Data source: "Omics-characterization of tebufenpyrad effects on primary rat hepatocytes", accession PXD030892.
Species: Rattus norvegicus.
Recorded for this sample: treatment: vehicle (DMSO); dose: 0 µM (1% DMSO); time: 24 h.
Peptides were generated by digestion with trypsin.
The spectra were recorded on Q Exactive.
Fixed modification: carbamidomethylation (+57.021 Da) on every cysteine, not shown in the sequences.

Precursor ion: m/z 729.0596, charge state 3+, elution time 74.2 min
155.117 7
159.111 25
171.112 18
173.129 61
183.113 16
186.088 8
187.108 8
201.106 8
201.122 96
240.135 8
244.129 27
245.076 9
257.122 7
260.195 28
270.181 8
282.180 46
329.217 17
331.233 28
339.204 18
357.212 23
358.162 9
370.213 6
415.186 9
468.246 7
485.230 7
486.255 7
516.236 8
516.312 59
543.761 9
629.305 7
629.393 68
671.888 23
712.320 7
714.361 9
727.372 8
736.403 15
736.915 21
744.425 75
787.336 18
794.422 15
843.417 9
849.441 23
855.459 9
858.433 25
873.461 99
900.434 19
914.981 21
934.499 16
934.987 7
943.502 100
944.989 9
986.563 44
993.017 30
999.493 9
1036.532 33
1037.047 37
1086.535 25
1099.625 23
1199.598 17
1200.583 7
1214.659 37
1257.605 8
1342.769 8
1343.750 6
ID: LSVGLEDEKDLLEDLGQALK (high)
Monoisotopic mass: 2184.1525 Da; Error: +2.0 ppm; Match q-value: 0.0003; Protein match: Cystathionine gamma-lyase (Cth, P18757); Neutral mass: 2184.157 Da
Explained peaks:
155.117 7 none
159.111 25 internal SV-CO
171.112 18 internal GL
173.129 61 a(2)
183.113 16 b(2)-H2O
186.088 8 internal GQ
187.108 8 internal SV
201.106 8 none
201.122 96 b(2)
240.135 8 none
244.129 27 internal KD
245.076 9 internal ED
257.122 7 internal GQA
260.195 28 y(2)
270.181 8 internal VGL
282.180 46 b(3)-H2O
329.217 17 a(4)
331.233 28 y(3)
339.204 18 b(4)-H2O
357.212 23 b(4)
358.162 9 internal LED
370.213 6 none
415.186 9 none
468.246 7 none
485.230 7 none
486.255 7 b(9)(2+)
516.236 8 none
516.312 59 y(5)
543.761 9 b(10)(2+)
629.305 7 none
629.393 68 y(6)
671.888 23 y(12)(2+)
712.320 7 none
714.361 9 b(7)
727.372 8 none
736.403 15 y(13)(2+)
736.915 21 none
744.425 75 y(7)
787.336 18 none
794.422 15 none
843.417 9 b(8)
849.441 23 y(15)-H2O(2+)
855.459 9 y(8)-H2O
858.433 25 y(15)(2+)
873.461 99 y(8)
900.434 19 none
914.981 21 y(16)(2+)
934.499 16 y(17)-H2O(2+)
934.987 7 y(17)-NH3(2+)
943.502 100 y(17)(2+)
944.989 9 none
986.563 44 y(9)
993.017 30 y(18)(2+)
999.493 9 none
1036.532 33 y(19)(2+)
1037.047 37 none
1086.535 25 b(10)
1099.625 23 y(10)
1199.598 17 b(11)
1200.583 7 none
1214.659 37 y(11)
1257.605 8 none
1342.769 8 y(12)
1343.750 6 none